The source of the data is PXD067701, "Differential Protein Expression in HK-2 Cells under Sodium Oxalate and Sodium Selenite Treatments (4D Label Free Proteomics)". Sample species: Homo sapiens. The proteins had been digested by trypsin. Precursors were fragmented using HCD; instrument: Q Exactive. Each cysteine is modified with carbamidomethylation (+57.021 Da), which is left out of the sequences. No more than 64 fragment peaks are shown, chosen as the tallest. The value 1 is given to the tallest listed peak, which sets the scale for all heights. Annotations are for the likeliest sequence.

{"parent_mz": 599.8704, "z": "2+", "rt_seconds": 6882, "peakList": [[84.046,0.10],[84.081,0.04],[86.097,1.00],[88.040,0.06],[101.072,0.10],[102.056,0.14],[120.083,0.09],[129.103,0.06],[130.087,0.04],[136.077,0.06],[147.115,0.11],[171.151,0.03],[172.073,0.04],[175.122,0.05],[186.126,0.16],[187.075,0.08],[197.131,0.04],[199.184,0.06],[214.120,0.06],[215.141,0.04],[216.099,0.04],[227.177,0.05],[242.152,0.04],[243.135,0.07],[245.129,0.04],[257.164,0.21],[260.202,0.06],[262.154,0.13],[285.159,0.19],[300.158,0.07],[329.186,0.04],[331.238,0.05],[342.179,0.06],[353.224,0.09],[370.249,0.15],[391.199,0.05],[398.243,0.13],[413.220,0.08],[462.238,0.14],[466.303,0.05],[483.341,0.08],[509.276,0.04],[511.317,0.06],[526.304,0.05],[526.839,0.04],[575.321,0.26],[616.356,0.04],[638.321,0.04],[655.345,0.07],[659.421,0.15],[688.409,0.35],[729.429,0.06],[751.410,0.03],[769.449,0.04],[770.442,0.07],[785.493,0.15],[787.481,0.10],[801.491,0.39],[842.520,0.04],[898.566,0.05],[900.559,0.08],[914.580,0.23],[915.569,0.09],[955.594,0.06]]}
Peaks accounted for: 175.122 [y1+ +R]; 262.154 [y2+ +S]; 391.199 [y3+ +E]; 462.238 [y4+ +A]; 575.321 [y5+ +L]; 688.409 [y6+ +L]; 801.491 [y7+ +L]; 914.580 [y8+ +L]; 172.073 [b3+ +GGG]; 285.159 [b4+ +L]; 398.243 [b5+ +L]; 245.129 [y2-NH3+]; 257.164 [a4+]; 370.249 [a5+]; 199.184 [internal-LL-CO]; 227.177 [internal-LL]; 84.046 [immonium E-H2O]; 86.097 [immonium L/I]; 102.056 [immonium E]
Possible identities: {"GGGLLLLLAESR": 0.99}
Elemental formula: C53H95N15O16
Mass error: +15.1 ppm
Bonds covered: 9 of 11
Neutral mass: 1197.726 Da
Peptide ends: one end was not made by the enzyme